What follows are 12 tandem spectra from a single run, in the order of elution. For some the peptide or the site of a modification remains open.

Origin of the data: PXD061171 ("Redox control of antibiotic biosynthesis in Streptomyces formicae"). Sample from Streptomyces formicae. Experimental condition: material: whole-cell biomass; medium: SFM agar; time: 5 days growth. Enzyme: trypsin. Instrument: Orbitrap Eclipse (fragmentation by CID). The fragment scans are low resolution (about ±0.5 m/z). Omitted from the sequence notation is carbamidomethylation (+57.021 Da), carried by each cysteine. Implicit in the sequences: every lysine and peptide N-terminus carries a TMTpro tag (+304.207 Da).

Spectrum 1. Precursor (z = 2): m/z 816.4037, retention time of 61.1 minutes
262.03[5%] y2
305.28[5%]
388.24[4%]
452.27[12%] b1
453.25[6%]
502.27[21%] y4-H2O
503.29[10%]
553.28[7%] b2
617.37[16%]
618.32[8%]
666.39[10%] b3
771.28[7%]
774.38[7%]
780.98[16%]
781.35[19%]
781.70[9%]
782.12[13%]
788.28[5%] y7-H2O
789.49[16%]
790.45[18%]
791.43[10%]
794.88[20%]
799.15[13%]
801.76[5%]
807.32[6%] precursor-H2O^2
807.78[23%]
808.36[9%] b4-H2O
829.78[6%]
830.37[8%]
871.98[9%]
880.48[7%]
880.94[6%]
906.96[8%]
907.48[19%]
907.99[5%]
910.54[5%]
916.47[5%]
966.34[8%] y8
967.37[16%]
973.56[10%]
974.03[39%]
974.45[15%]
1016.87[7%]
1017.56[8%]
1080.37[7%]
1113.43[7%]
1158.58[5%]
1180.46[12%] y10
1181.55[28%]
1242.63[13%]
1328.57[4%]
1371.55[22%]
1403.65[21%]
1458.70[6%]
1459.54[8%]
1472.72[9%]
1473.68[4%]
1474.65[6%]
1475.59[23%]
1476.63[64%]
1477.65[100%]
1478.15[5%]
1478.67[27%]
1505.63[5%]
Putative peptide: FTICTGQEESR
Assignment confidence: 45%
Alternative assignments: anything else - 55%

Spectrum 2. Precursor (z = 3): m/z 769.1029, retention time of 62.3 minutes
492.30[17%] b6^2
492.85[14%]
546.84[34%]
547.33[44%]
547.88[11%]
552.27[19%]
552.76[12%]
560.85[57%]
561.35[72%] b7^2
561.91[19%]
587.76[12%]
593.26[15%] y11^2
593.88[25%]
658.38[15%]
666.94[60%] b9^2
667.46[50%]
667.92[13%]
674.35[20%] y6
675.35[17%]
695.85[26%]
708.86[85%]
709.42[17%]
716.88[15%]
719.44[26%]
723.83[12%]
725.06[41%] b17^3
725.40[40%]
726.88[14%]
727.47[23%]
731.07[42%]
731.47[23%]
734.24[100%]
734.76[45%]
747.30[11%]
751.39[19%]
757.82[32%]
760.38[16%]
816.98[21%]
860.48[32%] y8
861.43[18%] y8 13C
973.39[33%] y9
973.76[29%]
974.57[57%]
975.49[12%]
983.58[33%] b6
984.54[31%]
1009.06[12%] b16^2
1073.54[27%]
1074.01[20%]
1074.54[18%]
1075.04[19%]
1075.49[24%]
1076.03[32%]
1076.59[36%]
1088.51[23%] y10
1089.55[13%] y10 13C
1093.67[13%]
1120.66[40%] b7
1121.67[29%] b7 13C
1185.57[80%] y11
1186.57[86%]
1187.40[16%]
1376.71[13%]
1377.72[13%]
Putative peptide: RPVVINHPDLGETIAVRD
Assignment confidence: 85%
Alternative assignments: anything else - 15%

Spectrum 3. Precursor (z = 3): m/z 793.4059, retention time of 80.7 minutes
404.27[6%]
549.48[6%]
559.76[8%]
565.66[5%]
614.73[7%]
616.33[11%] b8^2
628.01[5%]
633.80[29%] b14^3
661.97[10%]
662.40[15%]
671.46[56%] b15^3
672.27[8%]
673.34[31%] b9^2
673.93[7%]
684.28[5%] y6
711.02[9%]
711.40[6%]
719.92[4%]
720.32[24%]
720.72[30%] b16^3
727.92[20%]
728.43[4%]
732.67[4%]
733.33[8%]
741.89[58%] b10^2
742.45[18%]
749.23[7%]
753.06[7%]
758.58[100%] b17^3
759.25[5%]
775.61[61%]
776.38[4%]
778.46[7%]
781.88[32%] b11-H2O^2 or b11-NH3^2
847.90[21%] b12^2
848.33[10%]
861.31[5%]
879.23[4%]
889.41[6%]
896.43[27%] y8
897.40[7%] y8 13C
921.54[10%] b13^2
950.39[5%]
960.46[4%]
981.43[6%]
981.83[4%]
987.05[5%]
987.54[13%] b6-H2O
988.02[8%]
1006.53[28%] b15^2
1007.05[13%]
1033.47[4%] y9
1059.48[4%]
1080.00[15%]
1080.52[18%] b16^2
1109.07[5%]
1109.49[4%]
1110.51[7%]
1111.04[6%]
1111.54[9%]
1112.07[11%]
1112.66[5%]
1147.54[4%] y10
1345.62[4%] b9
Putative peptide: ERQESALLNHPDFGLFNS
Assignment confidence: 99%

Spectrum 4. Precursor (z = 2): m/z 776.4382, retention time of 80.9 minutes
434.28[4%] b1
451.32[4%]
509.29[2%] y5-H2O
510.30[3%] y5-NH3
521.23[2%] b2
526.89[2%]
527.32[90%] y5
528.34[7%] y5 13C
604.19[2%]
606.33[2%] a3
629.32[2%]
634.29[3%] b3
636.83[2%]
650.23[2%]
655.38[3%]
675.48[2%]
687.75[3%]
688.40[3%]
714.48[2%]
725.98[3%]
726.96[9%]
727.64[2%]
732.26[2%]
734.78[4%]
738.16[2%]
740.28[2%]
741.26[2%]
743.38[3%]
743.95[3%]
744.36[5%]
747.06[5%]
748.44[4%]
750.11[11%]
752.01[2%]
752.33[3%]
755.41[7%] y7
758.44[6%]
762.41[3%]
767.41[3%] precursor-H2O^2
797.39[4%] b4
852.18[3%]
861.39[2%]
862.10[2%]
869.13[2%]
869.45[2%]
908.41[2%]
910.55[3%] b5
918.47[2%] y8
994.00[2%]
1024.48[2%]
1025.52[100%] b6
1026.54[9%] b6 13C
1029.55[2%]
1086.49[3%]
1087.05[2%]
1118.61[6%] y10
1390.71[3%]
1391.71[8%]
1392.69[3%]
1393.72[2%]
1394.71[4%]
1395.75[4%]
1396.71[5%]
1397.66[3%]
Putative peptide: ESLYLDPLAAR
Assignment confidence: 99%

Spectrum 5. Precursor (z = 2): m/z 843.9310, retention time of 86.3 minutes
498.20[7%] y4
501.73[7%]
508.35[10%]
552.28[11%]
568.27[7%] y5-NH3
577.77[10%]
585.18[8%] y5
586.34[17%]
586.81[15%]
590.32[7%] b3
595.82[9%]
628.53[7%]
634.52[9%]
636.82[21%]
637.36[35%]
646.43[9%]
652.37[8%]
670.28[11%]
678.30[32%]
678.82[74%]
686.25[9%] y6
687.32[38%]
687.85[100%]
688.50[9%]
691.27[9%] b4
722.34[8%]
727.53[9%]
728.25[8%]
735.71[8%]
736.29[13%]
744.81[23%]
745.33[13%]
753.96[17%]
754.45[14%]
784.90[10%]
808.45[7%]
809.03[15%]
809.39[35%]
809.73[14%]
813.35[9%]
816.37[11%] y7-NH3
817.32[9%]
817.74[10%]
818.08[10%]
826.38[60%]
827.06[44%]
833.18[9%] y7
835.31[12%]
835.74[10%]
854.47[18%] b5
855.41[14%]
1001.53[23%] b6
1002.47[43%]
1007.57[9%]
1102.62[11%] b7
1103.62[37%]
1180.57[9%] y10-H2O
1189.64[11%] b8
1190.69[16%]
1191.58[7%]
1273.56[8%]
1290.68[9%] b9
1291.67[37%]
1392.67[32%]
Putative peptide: ALTTYFTSTTNY
Assignment confidence: 85%
Alternative assignments: anything else - 15%

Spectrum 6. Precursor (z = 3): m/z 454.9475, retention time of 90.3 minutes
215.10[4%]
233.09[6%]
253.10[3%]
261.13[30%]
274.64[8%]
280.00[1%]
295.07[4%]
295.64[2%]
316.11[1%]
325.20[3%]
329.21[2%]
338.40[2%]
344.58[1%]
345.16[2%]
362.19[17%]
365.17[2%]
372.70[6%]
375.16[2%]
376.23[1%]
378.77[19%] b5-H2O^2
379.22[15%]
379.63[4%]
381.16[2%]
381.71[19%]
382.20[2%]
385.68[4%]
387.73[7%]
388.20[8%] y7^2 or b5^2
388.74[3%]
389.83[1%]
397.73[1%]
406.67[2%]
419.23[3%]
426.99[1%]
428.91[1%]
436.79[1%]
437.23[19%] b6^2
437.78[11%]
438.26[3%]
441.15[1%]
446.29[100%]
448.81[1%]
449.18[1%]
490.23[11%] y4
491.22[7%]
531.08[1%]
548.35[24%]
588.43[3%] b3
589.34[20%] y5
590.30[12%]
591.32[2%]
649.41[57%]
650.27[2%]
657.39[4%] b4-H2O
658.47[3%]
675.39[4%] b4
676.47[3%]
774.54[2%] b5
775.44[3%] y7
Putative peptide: IIGSVVDSIR
Assignment confidence: 80%
Alternative assignments: anything else - 20%

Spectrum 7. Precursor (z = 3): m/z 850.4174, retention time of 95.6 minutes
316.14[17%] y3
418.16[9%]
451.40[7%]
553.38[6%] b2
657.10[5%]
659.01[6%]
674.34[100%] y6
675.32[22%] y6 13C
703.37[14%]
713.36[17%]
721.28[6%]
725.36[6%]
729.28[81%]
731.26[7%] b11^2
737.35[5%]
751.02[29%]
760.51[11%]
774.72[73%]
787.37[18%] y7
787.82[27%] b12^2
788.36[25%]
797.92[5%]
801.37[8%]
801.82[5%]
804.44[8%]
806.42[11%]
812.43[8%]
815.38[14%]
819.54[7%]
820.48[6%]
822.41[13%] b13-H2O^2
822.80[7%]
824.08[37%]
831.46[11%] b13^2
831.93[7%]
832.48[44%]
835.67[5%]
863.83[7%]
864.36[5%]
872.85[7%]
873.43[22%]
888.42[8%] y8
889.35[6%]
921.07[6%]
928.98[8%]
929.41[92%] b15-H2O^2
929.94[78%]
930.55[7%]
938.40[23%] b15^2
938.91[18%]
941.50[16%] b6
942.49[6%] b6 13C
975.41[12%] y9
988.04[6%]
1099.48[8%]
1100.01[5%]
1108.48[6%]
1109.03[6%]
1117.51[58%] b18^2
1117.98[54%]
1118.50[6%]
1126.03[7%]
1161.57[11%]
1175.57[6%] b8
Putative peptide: FTSETASFGNDLSTLPNFPAE
Assignment confidence: 90%

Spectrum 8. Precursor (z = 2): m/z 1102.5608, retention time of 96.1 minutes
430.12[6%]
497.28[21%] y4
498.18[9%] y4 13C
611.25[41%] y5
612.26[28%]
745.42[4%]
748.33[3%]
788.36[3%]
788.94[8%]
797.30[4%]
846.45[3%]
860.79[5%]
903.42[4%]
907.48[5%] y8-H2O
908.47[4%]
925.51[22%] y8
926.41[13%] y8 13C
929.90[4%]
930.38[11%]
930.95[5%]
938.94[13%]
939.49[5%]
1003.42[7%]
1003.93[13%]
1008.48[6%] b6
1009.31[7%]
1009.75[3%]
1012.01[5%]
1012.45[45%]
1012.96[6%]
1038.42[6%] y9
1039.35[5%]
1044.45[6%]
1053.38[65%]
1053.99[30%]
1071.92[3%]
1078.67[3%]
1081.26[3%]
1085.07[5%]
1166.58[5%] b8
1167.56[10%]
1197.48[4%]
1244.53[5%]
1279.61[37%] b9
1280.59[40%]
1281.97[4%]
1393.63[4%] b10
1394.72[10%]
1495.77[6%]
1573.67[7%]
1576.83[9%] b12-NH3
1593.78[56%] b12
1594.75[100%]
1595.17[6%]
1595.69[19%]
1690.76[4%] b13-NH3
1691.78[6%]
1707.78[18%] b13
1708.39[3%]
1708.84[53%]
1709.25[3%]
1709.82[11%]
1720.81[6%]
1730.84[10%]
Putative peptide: AIEQDFSAINTVNPAFY
Assignment confidence: 85%
Alternative assignments: anything else - 15%

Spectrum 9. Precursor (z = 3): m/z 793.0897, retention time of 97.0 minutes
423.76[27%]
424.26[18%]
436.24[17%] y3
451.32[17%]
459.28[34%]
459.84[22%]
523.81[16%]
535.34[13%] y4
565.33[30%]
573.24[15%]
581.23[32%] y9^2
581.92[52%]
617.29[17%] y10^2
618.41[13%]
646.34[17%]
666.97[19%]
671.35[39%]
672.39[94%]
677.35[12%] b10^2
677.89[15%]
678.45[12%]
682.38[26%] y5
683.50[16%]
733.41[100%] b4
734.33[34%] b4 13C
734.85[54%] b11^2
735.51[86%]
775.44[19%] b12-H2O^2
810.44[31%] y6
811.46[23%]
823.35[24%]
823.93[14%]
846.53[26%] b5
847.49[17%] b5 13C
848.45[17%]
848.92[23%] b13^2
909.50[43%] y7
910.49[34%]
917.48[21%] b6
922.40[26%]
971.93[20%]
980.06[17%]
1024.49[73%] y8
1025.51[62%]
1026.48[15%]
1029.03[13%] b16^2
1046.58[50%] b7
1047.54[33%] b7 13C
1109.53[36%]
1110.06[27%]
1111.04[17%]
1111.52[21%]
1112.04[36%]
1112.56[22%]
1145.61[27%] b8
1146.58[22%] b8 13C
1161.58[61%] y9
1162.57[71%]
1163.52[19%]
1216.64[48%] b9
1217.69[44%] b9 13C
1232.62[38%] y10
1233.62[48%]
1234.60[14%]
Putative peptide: DVVDLAEVAHDVQFVNFR
Assignment confidence: 99%

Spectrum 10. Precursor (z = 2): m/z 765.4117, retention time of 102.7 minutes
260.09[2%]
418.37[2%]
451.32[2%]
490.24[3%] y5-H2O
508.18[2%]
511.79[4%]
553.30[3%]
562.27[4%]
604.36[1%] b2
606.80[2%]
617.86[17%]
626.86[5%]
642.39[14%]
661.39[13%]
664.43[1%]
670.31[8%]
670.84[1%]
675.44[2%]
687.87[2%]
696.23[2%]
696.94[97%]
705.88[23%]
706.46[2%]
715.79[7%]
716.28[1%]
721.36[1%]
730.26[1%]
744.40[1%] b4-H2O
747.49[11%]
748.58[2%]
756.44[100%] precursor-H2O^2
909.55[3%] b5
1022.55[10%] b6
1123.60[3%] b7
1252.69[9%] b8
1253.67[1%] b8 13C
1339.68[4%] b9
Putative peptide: LWASFITESAT
Assignment confidence: 99%

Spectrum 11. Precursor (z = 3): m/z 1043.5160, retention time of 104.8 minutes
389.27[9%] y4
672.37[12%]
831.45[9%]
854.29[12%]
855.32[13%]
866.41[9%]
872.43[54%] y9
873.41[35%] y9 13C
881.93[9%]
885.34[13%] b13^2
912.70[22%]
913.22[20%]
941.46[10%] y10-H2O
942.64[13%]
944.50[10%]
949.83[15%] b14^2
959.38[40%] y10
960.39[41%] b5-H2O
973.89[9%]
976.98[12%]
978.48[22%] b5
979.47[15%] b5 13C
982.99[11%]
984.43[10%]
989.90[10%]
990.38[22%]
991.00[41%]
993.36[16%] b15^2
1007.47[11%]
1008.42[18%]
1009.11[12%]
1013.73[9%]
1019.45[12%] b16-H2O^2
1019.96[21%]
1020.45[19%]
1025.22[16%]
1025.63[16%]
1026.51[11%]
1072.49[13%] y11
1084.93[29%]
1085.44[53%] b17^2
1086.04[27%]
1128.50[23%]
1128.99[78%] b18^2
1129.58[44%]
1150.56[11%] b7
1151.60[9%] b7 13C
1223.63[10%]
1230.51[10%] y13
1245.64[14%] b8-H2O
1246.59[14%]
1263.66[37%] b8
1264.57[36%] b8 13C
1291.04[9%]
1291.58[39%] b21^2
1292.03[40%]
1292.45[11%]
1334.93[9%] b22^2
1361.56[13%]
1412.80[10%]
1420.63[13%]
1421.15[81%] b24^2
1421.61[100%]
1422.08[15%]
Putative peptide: YYYAIATLGEDGFESALSPEVSATPTA with an M+1 precursor
Assignment confidence: 90%

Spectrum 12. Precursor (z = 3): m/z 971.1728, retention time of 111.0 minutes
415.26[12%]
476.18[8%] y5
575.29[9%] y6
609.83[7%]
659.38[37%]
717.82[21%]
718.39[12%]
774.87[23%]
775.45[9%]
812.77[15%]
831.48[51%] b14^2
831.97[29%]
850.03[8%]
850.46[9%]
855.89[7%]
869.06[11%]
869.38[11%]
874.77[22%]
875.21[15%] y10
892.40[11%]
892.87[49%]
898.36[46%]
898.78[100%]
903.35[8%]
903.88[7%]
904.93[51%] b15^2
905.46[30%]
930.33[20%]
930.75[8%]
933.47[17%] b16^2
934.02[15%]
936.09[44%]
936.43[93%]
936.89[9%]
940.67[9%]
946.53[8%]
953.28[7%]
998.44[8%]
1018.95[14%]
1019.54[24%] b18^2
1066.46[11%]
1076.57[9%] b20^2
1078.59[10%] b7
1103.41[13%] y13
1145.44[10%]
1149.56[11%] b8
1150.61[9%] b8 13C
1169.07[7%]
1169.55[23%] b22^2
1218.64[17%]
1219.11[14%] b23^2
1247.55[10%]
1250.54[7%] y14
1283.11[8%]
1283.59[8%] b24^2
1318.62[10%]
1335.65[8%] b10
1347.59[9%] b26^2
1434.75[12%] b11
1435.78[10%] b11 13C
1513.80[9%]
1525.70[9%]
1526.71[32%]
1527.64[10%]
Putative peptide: ITDM[+15.9949]IALASVVGGLFGNGGGGEVEGALS
Assignment confidence: 90%